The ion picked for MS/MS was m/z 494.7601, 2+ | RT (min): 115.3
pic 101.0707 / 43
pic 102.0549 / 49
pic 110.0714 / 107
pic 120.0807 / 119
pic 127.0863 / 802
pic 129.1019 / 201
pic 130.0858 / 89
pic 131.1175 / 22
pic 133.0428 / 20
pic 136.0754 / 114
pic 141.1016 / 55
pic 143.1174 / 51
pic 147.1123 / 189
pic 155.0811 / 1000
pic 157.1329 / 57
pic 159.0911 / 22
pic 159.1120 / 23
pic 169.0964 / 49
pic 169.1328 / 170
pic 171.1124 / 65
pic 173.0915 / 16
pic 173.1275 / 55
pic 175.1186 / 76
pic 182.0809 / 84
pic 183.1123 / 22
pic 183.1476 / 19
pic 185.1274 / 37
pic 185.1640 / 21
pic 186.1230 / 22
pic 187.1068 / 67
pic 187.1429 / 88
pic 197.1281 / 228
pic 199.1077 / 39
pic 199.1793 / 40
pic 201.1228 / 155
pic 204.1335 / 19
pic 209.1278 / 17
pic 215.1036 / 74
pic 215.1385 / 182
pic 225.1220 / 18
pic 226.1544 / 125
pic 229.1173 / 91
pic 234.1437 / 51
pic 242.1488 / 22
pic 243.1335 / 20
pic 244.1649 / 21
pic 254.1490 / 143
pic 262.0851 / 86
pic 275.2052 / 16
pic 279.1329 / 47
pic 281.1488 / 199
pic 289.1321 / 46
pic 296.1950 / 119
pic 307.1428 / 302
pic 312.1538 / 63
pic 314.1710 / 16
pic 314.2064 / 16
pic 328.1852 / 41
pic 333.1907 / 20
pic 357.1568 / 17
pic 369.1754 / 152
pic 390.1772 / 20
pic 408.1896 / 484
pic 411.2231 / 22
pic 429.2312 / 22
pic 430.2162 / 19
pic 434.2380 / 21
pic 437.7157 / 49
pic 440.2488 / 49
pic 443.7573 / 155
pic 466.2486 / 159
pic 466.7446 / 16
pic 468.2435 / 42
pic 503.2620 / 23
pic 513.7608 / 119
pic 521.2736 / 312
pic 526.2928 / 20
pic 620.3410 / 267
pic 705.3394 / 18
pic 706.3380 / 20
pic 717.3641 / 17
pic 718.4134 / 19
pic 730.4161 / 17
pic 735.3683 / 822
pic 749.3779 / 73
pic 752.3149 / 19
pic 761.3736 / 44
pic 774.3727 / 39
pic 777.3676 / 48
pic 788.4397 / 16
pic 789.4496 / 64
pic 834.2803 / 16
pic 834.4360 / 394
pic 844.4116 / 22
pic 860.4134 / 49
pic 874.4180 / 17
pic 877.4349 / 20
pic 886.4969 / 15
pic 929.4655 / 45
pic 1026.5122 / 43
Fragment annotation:
| m/z | ion |
|---|---|
| 147.1123 | y1 |
| 307.1428 | y2 |
| 408.1896 | y3 |
| 521.2736 | y4 |
| 620.3410 | y5 |
| 735.3683 | y6 |
| 834.4360 | y7 |
| 466.2486 | y8++ |
| 155.0811 | b2 |
| 254.1490 | b3 |
| 369.1754 | b4 |
| 468.2435 | b5 |
| 129.1019 | y1-H2O |
| 130.0858 | y1-NH3 |
| 289.1321 | y2-H2O |
| 390.1772 | y3-H2O |
| 503.2620 | y4-H2O |
| 717.3641 | y6-H2O |
| 127.0863 | a2 |
| 226.1544 | a3 |
| 440.2488 | a5 |
| 169.1328 | int PV-CO |
| 187.1068 | int VD-CO |
| 187.1429 | int IT-CO |
| 197.1281 | int PV |
| 215.1036 | int VD |
| 215.1385 | int IT |
| 262.0851 | int TC[+57.0215] |
| 296.1950 | int VIT-H2O |
| 312.1538 | int PVD |
| 314.1710 | int VDV |
| 314.2064 | int VIT |
| 328.1852 | int DVI |
| 411.2231 | int PVDV |
| 429.2312 | int DVIT |
| 133.0428 | imm C(cam) |
Leading candidate: GPVDVITC[+57.0215]K (99%)
Elemental formula: C42H73N11O14S
Calculated mass: 987.5059 Da
Bond coverage: 8 of 8
Protein match: Plexin-C1 (PLXNC1, O60486)
Location: 1171-1179
Observed mass: 987.506 Da
Residues whose order the peaks leave open: none

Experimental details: The biological source of the sample is Homo sapiens. Experimental condition: fraction: 02. Proteolysis: trypsin. Fragmentation used: HCD.